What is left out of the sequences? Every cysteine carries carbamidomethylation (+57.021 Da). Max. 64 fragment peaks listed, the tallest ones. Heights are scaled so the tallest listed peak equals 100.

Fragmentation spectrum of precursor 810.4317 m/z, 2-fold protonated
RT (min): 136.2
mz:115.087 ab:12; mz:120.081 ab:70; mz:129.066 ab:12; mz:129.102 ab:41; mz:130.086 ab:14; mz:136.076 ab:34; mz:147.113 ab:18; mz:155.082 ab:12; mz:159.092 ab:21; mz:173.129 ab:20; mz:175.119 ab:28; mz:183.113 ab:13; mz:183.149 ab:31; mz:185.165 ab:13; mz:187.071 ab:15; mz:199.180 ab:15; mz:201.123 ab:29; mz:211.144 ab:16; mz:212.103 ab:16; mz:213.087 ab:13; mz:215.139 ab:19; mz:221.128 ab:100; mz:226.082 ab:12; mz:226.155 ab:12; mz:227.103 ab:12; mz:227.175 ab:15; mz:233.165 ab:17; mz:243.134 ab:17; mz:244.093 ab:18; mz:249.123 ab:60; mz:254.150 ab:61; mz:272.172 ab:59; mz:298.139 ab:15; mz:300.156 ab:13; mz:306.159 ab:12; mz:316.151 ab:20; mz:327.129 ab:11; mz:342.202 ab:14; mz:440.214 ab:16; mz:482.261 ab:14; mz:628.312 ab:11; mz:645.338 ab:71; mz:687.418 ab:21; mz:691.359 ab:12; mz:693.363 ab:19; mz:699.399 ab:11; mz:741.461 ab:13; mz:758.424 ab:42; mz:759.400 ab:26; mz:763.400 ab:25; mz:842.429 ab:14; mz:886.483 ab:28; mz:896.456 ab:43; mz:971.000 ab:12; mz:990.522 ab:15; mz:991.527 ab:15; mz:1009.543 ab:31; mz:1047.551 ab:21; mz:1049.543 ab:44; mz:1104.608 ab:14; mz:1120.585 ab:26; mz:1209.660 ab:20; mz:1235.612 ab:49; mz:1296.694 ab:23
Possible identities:
* ASLLDAYQLPEIMR (prob. 0.90)
PTMs: none; Chemical formula: C72H118N18O22S; Error: +6.2 ppm; Cleavages seen: 8 of 13; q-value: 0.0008; Source protein: ATP-dependent DNA/RNA helicase DHX36 (dhx36, A0A8C4ED96); Taxon: Dicentrarchus labrax; Order not shown by the fragments: A1-L4, P10-I12
Fragment matches: 136.076 [imm. Y], 175.119 [y1], 254.150 [b3-H2O], 300.156 [internal-LDA], 306.159 [y2], 342.202 [internal-LLD], 482.261 [b5-H2O], 628.312 [y5-NH3], 645.338 [y5], 758.424 [y6], 886.483 [y7], 1049.543 [y8], 1120.585 [y9], 1235.612 [y10], 1296.694 [b12-H2O]

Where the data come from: Source organism: Dicentrarchus labrax. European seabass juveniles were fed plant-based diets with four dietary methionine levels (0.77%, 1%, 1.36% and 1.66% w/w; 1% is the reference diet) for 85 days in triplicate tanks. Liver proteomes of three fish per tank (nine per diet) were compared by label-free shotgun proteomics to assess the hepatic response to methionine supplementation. The peptides come from proteins digested with trypsin. Acquired on Q Exactive.